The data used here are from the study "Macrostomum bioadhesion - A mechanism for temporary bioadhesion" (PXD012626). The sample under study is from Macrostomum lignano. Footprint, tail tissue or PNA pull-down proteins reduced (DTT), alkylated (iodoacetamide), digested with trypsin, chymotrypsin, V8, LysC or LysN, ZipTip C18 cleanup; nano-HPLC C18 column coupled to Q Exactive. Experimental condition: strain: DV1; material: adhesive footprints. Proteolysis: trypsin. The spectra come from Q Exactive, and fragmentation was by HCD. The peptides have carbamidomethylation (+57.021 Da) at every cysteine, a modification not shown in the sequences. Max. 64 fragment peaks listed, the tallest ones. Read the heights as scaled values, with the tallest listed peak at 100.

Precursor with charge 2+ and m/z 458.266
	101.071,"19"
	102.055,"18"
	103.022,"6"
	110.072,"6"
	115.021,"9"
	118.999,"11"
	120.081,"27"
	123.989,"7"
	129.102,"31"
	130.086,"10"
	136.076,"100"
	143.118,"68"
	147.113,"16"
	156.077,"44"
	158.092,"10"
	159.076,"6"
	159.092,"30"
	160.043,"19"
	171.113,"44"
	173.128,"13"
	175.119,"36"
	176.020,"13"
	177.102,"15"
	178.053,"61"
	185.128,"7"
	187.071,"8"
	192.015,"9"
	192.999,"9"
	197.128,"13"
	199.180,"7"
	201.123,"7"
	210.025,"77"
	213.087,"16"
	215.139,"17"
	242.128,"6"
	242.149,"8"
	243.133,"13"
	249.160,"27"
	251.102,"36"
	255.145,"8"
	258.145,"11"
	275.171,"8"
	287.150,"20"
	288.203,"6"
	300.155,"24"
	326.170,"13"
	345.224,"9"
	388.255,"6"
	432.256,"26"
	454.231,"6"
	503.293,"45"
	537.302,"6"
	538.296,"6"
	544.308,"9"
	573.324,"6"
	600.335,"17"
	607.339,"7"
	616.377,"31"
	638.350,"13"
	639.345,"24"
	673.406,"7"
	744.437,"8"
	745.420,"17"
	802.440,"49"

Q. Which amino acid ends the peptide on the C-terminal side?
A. Arginine [R].

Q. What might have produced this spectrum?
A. LGELASGLR (prob. 99%)

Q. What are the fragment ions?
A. 143.118 a2, 802.440 y8, 503.293 y5, 171.113 b2, 175.119 y1, 616.377 y6, 432.256 y4, 300.155 b3, 102.055 Imm-E, 745.420 y7, 258.145 internal SGL, 158.092 y1-NH3, 345.224 y3, 288.203 y2